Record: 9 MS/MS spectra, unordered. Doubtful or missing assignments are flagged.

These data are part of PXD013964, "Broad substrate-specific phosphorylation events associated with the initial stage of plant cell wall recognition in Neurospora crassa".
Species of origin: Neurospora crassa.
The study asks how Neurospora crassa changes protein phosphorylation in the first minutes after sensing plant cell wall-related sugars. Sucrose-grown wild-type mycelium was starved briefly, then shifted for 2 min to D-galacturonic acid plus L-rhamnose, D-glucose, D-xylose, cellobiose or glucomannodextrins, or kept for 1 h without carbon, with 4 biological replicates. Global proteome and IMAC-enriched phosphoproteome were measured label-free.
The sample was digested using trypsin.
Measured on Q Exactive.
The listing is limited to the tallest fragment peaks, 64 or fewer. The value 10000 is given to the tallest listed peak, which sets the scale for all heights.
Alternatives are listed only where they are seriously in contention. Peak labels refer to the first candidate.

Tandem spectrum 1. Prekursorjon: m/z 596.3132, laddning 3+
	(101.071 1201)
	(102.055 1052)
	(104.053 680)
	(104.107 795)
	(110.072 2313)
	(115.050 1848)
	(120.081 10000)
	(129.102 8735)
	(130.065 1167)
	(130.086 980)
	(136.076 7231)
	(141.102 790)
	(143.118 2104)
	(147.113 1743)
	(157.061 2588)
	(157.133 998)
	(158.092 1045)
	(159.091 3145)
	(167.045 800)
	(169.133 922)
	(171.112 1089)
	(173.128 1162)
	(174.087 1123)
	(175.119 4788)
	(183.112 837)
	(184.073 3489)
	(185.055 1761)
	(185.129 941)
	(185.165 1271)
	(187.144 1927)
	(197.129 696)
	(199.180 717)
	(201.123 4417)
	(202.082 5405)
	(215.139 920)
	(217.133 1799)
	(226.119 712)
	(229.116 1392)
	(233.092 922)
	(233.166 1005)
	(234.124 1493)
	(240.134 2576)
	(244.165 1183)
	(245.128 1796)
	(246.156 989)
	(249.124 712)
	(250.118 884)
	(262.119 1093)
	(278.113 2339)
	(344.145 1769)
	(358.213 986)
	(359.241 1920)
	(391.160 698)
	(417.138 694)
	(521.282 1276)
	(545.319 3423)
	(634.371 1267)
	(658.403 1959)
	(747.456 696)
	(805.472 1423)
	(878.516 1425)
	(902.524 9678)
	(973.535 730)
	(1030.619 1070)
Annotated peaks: 101.071 imm. Q; 102.055 imm. E; 120.081 imm. F; 158.092 y1-NH3; 175.119 y1; 201.123 a2; 229.116 b2; 344.145 b3; 521.282 y4; 634.371 y5; 747.456 y6
Assignment: DLDLPTQQELLAQFR, 0.75

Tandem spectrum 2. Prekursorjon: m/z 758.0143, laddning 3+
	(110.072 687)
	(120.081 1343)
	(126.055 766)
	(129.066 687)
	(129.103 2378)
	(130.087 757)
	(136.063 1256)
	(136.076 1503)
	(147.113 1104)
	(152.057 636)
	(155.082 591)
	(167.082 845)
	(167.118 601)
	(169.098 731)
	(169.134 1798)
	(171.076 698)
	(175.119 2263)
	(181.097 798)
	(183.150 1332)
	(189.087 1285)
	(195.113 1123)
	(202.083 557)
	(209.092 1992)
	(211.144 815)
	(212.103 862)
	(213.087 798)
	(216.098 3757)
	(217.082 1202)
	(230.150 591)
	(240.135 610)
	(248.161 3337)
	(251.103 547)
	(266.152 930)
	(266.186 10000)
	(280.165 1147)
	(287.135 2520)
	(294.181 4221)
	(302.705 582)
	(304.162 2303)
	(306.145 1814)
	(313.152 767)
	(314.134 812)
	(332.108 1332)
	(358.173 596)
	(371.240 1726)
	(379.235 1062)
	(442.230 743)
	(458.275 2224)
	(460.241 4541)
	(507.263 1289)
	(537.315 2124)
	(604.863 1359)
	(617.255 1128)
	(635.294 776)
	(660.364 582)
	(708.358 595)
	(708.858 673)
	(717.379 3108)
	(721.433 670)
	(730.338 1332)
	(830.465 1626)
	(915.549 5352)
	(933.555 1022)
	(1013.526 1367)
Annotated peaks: none
Assignment: no confident match

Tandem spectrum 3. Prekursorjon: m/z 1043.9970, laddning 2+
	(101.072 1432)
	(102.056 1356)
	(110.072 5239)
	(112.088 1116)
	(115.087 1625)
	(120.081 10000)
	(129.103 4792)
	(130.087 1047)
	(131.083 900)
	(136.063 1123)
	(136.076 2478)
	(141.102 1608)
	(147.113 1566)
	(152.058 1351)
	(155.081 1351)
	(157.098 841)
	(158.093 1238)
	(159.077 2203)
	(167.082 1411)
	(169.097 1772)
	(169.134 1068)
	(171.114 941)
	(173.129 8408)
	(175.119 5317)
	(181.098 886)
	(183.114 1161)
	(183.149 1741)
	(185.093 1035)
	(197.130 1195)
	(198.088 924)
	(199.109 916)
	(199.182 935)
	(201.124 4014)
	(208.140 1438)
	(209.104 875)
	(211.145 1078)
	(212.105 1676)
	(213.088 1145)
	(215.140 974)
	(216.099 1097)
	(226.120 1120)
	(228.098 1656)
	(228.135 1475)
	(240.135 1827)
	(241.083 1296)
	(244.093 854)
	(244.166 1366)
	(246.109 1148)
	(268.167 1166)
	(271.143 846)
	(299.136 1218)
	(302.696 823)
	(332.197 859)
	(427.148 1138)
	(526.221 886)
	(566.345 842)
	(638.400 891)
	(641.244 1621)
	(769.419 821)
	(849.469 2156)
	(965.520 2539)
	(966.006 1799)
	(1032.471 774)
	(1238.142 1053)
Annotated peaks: none
Assignment: unidentified

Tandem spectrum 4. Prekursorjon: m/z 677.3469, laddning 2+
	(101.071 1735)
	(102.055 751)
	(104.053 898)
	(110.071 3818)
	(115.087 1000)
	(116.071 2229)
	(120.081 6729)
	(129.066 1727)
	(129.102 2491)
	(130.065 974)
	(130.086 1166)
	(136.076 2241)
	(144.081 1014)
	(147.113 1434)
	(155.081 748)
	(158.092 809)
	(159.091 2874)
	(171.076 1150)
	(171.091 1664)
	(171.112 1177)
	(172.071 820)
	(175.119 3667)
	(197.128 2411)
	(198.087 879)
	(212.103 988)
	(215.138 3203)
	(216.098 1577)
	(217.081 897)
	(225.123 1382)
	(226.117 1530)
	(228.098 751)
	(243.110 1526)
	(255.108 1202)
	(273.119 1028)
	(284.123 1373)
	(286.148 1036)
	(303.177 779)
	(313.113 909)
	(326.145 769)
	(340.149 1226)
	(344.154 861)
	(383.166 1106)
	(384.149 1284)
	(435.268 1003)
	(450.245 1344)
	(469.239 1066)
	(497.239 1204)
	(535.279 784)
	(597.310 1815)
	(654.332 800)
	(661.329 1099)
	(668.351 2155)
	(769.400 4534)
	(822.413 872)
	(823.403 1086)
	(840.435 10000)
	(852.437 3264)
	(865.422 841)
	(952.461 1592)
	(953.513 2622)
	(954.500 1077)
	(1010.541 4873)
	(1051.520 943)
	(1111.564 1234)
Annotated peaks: none
Assignment: unassigned

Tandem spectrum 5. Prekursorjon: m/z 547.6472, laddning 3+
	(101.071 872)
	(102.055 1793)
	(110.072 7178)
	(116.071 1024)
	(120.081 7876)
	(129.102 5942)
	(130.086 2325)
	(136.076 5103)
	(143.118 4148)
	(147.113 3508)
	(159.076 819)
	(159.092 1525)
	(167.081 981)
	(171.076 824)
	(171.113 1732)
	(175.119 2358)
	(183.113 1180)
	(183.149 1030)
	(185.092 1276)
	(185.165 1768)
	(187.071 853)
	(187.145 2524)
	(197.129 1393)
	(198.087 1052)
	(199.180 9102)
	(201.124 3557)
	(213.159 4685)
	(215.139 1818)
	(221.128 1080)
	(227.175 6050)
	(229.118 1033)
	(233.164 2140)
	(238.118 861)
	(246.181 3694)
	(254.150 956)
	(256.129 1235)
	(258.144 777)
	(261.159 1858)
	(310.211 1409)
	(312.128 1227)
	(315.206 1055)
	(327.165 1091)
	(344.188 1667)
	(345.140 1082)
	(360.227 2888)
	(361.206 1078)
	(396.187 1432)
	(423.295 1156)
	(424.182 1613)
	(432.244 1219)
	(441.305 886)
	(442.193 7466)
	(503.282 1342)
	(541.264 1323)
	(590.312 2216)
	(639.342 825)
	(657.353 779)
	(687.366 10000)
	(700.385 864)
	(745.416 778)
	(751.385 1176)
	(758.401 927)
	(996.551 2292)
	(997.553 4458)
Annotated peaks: 101.071 imm. Q; 102.055 imm. E; 159.076 b2; 175.119 y1; 345.140 b4; 639.342 b7-H2O; 657.353 b7
Assignment: ASADAKIQELLTKPR, 0.15 or ASSPVRLGDVKLGDVK, 0.10

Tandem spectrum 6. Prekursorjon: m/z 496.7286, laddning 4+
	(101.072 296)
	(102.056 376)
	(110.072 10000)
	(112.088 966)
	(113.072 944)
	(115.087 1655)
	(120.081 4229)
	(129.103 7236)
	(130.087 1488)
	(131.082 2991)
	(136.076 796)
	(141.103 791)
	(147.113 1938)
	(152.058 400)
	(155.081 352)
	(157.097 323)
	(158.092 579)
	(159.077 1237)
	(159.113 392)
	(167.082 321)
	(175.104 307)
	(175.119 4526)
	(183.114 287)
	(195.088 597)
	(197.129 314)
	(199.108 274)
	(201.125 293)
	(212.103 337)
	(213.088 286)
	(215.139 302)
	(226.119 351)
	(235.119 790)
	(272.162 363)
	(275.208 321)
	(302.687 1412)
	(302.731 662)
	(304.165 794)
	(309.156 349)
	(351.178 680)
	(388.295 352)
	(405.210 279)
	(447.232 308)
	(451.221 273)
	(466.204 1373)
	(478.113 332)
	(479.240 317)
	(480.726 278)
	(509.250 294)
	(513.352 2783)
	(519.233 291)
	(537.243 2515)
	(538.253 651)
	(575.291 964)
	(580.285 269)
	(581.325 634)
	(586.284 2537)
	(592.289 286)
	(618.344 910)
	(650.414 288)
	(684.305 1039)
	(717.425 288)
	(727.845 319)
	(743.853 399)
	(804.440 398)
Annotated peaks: none
Assignment: not identified

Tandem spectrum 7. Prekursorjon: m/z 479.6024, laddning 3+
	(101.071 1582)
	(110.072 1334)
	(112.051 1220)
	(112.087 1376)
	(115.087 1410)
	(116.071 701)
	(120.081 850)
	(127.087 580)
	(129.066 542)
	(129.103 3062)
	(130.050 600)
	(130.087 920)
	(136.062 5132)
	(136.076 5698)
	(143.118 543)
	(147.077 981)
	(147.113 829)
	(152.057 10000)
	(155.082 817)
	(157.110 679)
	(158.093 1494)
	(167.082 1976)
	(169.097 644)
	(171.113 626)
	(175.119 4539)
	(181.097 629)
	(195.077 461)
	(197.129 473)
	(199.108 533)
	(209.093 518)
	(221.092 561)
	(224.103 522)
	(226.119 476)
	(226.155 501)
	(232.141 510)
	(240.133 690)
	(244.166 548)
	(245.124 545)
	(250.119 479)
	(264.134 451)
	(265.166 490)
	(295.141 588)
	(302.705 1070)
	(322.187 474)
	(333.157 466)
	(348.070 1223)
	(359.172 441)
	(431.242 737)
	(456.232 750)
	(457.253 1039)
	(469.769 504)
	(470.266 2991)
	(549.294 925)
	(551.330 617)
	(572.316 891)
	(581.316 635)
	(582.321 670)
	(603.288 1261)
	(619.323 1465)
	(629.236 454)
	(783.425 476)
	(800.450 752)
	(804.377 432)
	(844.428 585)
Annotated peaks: 101.071 a1; 110.072 imm. H; 112.087 imm. R-NH3; 120.081 b2-H2O++; 129.103 y1-H2O; 130.087 y1-NH3; 147.113 y1; 240.133 b2-NH3; 456.232 y9++; 582.321 y11-NH3++
Assignment: QKIREGGSPSIHK, 0.20 or EVLQKKYAGLC(cam)K, 0.15

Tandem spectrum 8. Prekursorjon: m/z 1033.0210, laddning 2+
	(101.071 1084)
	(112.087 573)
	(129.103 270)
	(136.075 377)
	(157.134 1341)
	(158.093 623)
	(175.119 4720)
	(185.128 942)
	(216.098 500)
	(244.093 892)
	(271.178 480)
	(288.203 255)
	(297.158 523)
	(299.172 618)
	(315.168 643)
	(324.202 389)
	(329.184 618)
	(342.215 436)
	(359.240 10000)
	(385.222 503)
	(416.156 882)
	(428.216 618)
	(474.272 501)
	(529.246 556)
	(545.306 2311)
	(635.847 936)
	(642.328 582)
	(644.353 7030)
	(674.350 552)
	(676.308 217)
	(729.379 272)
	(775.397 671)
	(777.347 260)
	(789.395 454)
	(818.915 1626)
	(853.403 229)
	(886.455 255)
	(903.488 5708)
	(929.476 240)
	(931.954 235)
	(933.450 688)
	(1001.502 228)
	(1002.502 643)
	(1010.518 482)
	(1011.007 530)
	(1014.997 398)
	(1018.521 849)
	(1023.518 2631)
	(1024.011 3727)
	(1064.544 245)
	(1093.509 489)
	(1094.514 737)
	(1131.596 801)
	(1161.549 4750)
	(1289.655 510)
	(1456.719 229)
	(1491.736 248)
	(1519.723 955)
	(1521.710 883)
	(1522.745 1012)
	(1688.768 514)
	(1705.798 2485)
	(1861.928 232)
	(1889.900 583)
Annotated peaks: none
Assignment: no peptide assigned

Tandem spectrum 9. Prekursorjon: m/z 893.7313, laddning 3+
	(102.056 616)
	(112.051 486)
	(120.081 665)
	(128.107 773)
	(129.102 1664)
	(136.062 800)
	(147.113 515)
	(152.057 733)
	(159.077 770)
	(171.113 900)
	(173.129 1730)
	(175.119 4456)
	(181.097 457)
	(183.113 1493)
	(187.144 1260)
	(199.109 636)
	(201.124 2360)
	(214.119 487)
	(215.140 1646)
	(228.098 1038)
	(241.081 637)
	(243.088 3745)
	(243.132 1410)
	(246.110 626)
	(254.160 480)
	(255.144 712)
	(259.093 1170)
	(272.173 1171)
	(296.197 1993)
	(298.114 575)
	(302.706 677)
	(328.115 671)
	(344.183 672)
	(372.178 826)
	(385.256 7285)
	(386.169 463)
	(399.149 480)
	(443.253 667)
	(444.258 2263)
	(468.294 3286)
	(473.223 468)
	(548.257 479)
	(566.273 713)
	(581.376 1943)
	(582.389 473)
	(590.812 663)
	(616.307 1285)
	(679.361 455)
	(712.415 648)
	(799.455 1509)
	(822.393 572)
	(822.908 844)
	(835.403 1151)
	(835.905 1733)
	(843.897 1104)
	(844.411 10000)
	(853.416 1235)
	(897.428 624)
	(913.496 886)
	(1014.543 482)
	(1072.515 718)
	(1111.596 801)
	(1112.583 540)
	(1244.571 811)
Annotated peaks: none
Assignment: unassigned